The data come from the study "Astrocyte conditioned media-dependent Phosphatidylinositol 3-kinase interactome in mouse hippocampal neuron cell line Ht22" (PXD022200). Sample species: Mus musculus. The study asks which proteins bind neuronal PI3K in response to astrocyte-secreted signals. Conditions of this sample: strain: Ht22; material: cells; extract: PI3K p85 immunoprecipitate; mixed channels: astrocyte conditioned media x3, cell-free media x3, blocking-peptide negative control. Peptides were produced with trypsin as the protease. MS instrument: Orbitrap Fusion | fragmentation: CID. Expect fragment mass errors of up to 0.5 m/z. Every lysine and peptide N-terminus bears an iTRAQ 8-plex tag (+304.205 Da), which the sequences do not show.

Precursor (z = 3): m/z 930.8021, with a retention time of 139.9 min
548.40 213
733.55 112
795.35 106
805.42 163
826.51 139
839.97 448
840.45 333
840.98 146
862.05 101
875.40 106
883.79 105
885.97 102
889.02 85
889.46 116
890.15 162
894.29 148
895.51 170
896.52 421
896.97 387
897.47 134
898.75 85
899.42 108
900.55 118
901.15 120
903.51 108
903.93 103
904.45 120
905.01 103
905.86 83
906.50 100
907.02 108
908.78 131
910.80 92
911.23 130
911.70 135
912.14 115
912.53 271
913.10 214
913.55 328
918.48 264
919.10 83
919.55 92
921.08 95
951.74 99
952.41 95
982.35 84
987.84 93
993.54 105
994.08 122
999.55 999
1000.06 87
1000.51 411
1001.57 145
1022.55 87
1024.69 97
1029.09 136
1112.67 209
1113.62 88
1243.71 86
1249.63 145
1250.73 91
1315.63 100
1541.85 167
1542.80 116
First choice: EQQN[Deamidated]AFYEILHLPNLNEEQR (0.40); else EQQ[Deamidated]NAFYEILHLPNLNEEQR (0.15); else EQ[Deamidated]QNAFYEILHLPNLNEEQR (0.15)
The peaks do not settle the modification site.
Precursor neutral mass: 2789.384 Da
Fragment assignments (best match): 999.55 [y8], 1112.67 [y9], 1249.63 [y10], 805.42 [b4], 1315.63 [b8], 1541.85 [b10], 839.97 [b11++], 896.52 [b12++], 1113.62 [y9 isotope], 1250.73 [y10 isotope], 1542.80 [b10 isotope]